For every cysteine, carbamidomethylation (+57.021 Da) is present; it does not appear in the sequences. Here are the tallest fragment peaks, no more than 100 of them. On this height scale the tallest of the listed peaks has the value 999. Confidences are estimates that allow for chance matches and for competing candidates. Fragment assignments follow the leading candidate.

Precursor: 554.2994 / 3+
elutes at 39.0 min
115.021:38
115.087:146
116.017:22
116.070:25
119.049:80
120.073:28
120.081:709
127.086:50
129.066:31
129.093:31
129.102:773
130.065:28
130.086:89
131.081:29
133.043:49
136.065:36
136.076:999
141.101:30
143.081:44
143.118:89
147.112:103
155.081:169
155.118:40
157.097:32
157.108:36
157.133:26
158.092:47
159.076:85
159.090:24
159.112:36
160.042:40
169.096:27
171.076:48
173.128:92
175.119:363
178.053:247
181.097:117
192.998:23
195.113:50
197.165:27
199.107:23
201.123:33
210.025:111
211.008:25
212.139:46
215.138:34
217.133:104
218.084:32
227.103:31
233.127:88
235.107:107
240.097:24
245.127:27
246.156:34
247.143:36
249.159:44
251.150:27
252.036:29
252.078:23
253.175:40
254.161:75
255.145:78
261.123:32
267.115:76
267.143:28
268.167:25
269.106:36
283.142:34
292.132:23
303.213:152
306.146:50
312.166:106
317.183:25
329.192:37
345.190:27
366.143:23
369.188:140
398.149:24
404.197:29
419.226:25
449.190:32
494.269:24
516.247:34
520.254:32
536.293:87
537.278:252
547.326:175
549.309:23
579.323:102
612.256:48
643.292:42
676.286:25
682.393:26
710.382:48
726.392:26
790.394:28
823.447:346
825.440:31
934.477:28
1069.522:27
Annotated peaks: 120.081 = immonium F, 136.076 = immonium Y, 157.108 = y1-H2O, 158.092 = y1-NH3, 175.119 = y1, 303.213 = y2, 306.146 = YAA internal, 345.190 = b3-H2O, 419.226 = YAAL internal, 520.254 = QPFF internal, 547.326 = b5, 579.323 = y4, 682.393 = a6, 710.382 = b6, 726.392 = y5, 823.447 = y6, 934.477 = y7-NH3
Hits:
- KYAALYQPFFEKR (confident)
PTMs: none | Error: -0.6 ppm | Measured neutral mass: 1659.876 Da | Order not shown by the fragments: K1-L5, F10-E11

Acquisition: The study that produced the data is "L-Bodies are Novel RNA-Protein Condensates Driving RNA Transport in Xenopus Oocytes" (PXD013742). Species sampled: Xenopus laevis. Recorded for this sample: material: oocyte lysate, cross-linked, size-exclusion void-volume fractions; time: stage II oocyte; treatment: control IgG immunoprecipitation. The peptides come from proteins digested with trypsin. The experiment used Q Exactive as its mass spectrometer.